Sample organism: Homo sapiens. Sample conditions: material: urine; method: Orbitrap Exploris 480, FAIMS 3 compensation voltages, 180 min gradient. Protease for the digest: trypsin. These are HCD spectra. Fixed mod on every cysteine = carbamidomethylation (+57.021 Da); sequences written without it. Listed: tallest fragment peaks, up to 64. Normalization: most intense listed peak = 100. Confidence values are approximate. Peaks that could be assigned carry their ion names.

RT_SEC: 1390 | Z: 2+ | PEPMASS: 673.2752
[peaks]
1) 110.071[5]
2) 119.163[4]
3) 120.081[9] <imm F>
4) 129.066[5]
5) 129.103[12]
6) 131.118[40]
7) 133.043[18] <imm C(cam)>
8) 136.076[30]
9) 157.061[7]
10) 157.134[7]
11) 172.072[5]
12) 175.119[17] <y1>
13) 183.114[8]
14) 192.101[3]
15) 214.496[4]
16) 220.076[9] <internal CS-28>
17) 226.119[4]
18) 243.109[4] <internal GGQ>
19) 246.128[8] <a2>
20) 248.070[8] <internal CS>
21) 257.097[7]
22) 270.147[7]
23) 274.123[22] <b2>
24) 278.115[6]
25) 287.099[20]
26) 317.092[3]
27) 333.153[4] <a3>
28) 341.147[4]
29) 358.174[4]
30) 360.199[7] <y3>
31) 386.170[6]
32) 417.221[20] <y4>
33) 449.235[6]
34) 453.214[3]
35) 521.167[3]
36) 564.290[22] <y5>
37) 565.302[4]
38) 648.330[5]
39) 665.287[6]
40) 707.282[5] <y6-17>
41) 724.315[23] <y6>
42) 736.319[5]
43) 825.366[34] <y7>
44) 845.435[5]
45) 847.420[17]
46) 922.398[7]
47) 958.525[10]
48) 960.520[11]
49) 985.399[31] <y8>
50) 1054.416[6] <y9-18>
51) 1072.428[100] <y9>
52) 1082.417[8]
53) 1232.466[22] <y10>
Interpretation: ICSCTCFGGQR, 99%
Mass error: -1.1 ppm
Explained intensity: 57%
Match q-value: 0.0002
Precursor neutral mass: 1344.536 Da
Specificity: one end was not made by the enzyme